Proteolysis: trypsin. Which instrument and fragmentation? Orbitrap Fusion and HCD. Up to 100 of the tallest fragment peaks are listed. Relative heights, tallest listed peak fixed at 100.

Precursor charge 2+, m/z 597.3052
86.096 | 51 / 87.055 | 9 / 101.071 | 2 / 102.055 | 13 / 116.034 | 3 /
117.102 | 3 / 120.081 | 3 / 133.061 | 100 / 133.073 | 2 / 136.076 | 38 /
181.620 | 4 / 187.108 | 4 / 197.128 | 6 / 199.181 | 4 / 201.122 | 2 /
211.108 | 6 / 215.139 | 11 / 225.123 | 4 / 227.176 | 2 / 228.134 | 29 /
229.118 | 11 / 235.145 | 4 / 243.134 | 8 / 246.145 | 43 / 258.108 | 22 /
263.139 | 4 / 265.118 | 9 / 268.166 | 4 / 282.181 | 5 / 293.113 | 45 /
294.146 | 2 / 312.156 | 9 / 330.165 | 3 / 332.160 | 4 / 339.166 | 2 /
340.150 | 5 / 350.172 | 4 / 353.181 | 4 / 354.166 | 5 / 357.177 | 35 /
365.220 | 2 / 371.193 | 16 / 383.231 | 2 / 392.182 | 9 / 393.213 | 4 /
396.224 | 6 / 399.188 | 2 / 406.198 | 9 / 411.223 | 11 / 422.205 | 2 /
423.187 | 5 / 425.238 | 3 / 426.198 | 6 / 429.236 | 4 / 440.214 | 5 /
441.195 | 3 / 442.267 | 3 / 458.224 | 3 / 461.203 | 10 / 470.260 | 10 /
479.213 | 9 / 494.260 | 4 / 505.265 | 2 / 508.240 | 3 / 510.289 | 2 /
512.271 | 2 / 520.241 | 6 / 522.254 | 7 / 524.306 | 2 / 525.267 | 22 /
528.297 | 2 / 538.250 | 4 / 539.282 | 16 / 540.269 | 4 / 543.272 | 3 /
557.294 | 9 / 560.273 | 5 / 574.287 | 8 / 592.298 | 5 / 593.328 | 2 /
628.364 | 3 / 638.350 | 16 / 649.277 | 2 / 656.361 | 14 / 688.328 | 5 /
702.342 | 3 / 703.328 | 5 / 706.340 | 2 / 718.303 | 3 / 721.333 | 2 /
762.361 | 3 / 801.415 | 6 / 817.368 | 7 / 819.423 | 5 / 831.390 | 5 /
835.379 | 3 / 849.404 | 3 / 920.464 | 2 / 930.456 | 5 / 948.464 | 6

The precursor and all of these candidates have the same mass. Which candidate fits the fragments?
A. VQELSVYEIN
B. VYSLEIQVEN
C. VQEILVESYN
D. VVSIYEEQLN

A

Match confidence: very strong, 99%
Interpreted peaks: 86.096: immonium L/I, 87.055: immonium N, 101.071: immonium Q, 102.055: immonium E, 116.034: y(1)-NH3, 133.061: y(1), 136.076: immonium Y, 187.108: int(SV), 201.122: int(LS), 211.108: b(2)-NH3, 215.139: int(EL-CO), 225.123: int(EL-H2O), 228.134: b(2), 229.118: y(2)-NH3, 235.145: int(VY-CO), 243.134: int(EL), 246.145: y(2), 258.108: int(QE), 263.139: int(VY), 265.118: int(YE-CO), 293.113: int(YE), 312.156: int(ELS-H2O), 330.165: int(ELS), 332.160: int(SVY-H2O), 339.166: b(3)-H2O, 340.150: b(3)-NH3, 350.172: int(SVY), 353.181: int(QEL-H2O), 357.177: b(3), 371.193: int(QEL), 392.182: int(VYE), 406.198: int(YEI), 429.236: int(ELSV), 442.267: a(4), 458.224: int(QELS), 470.260: b(4), 479.213: int(SVYE), 505.265: int(VYEI), 520.241: y(4)-H2O, 538.250: y(4), 539.282: b(5)-H2O, 540.269: b(5)-NH3, 557.294: b(5), 628.364: a(6), 638.350: b(6)-H2O, 656.361: b(6), 706.340: y(6)-H2O, 801.415: b(7)-H2O, 819.423: b(7), 930.456: b(8)-H2O, 948.464: b(8)